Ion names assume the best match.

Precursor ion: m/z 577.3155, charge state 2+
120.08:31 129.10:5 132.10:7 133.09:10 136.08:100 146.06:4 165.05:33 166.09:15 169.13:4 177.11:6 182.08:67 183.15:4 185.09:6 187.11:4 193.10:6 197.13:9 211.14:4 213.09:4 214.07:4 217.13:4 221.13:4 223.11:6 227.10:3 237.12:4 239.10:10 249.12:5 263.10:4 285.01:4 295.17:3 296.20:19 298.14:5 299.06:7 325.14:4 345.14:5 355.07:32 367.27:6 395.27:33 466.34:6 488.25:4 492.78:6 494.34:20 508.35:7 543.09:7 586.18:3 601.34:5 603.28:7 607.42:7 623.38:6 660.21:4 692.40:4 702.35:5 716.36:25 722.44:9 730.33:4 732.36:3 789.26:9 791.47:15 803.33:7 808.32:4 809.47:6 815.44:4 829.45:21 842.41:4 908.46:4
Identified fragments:
y(1)	182.08
y(2)	345.14
b(2)	197.13
b(3)	296.20
b(4)	395.27
b(5)	494.34
b(6)	607.42
b(7)	722.44
b(8)	809.47
b(8)-H2O	791.47
a(2)	169.13
a(4)	367.27
a(5)	466.34
int. PVVVI	508.35
int. PVVVID	623.38
immonium Y	136.08
Possible sequences:
#1 VPVVVIDSYY	very strong
Elemental formula: C56H84N10O16
Calculated mass: 1152.6067 Da
Precursor error: +8.5 ppm
Bond coverage: 8 of 9
Species: Homo sapiens
Measured neutral mass: 1152.616 Da

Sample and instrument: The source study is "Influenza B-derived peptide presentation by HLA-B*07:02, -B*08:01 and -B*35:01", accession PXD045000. Species sampled: Homo sapiens. Sample details: strain: C1R.B*35:01; material: B-lymphoblastoid cells; genotype: transfected with HLA-B*35:01; treatment: uninfected; extract: HLA class I peptides immunopurified with W6/32 antibody; fraction: pool 5. Protease digestion: not performed. Data acquired on Q Exactive.